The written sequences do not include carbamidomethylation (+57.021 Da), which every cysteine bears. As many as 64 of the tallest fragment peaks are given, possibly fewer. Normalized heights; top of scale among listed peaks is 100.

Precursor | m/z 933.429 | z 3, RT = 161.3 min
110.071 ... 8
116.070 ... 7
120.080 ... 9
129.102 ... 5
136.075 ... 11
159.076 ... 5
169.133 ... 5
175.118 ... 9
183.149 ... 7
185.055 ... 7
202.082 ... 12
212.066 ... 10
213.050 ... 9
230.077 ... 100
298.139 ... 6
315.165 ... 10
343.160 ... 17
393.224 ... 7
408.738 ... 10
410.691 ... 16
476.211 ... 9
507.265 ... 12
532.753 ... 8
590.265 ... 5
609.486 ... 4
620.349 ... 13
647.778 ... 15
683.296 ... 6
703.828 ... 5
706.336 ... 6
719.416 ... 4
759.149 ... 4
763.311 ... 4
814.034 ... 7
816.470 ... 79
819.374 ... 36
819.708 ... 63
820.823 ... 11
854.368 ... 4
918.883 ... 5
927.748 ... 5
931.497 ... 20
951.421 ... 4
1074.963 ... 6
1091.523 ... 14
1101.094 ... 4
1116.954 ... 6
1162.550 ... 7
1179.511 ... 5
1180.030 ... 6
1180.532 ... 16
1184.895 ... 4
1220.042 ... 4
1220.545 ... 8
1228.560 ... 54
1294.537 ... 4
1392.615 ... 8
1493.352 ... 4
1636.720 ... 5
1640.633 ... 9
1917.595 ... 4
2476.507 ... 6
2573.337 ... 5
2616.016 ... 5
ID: DNLPPICTHNMLDDACDPVLNAFR (confidence 0.98)
Formula: C118H184N34O39S3
Theoretical neutral mass: 2797.2622 Da
Intensity explained: 72%
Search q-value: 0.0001
Order not fixed by the main ion series: D1-N2, P5-I6, C7-L12, D13-A15, A22-F23
Peak identities:
175.118 y1
393.224 y3
507.265 y4
620.349 y5
719.416 y6
816.470 y7
408.738 y7^2
931.497 y8
1091.523 y9
1392.615 y12
1074.963 y18^2
1180.030 y20^2
1228.560 y21^2
819.374 y21^3
230.077 b2
343.160 b3
703.828 b12^2
854.368 b15^2
1220.042 y21-17^2
212.066 b2-18
213.050 b2-17
202.082 a2
315.165 a3
927.748 precursor-17^3
706.336 PPICTH internal
110.071 Imm-H
120.080 Imm-F
819.708 y21^3 M+1
1180.532 y20^2 M+1
1220.545 y21-17^2 M+1

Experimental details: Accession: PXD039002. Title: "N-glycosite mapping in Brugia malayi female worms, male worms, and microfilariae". Organism of origin: Brugia malayi. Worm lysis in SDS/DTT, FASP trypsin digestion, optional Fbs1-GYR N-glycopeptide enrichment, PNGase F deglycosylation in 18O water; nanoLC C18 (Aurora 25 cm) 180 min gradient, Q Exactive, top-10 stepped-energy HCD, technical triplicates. Experimental condition: material: whole worms; time: adult male; treatment: PNGase F deglycosylation in 18O water; extract: total tryptic peptides (no enrichment). Cleavage enzyme: trypsin. The instrument in this experiment was Q Exactive.